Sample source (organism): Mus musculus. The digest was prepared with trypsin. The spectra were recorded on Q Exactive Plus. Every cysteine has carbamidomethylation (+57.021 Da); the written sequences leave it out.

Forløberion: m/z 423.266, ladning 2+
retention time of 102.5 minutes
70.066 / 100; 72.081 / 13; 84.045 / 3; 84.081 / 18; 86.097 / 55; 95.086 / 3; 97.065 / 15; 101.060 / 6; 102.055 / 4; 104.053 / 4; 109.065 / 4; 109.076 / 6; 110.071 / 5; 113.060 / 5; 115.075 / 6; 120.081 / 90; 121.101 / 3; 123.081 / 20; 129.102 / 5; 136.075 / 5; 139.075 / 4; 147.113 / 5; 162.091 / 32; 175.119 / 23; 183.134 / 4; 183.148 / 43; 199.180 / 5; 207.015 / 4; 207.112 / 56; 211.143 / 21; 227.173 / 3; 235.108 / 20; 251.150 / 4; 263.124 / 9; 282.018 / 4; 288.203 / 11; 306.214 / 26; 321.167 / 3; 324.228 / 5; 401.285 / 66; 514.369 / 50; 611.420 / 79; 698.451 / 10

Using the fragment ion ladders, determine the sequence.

The precursor ion at m/z 423.266 carries charge 2+, so its neutral mass is 844.517 Da.

y series read C-terminus first; origin at water plus a proton (19.018):
y1 175.119: +156.101 = R
y2 288.203: +113.084 = L/I
y3 401.285: +113.082 = L/I
y4 514.369: +113.084 = L/I
y5 611.420: +97.051 = P
y6 698.451: +87.031 = S
The whole peptide (MH+) lies 147.07 above the last y ion, matching F

So the match is FSPILIR, and its mass works out to 844.517 Da. Caveat: nothing in these steps tells L from I.

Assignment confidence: 0.99
Ion assignments: 175.119 [y1] | 288.203 [y2] | 401.285 [y3] | 514.369 [y4] | 611.420 [y5] | 306.214 [y5^2] | 698.451 [y6] | 235.108 [b2] | 207.112 [a2] | 183.148 [int. PI-CO] | 199.180 [int. IL-CO] | 211.143 [int. PI] | 227.173 [int. IL] | 324.228 [int. PIL] | 70.066 [immonium P] | 86.097 [immonium L/I] | 120.081 [immonium F]